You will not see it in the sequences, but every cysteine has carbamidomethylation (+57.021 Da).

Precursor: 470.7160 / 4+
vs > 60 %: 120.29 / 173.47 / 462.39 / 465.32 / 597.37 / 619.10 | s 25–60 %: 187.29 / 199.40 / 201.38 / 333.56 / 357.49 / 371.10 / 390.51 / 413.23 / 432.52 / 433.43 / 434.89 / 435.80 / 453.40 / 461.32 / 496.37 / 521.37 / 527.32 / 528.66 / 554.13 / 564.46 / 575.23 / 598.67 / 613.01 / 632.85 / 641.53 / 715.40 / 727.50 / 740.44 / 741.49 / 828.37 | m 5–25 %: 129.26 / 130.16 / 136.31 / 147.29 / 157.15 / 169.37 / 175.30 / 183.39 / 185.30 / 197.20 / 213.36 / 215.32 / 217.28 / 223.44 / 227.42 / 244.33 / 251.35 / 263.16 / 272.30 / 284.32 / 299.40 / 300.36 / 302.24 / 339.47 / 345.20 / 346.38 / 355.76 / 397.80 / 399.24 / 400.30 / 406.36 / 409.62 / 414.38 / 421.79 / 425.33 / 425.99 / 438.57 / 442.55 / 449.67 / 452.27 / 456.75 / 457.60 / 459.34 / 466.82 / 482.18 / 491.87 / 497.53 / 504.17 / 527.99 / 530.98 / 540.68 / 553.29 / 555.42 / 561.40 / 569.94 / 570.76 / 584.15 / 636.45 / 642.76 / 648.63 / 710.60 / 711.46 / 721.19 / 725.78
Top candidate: DGEADHTLEDSITSHPR (prob. 0.99)
Modified residues: none
Formula: C76H118N24O32
Calculated monoisotopic mass: 1878.8344 Da
Mass error: +0.3 ppm
Explained intensity: 14%
Cleavages seen: 8 of 16
Neutral mass: 1878.835 Da
Order taken from the database: D1-E3, A4-D5, H6-L8, E9-S11, S14-H15
Assigned peaks: 175.30 = y1, 272.30 = y2, 496.37 = y4, 597.37 = y5, 710.60 = y6, 521.37 = y9 2+, 465.32 = y12 3+, 527.32 = y14 3+, 302.24 = b3

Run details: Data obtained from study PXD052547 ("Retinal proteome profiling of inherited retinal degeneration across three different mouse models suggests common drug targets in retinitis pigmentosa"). Sample origin: Mus musculus. Conditions of this sample: material: retina; genotype: RhoP23H/WT heterozygous; health: retinitis pigmentosa model (autosomal dominant). The digestion used trypsin. How were the spectra acquired? On Orbitrap Fusion Lumos, using HCD. Expect fragment mass errors of up to 0.5 m/z.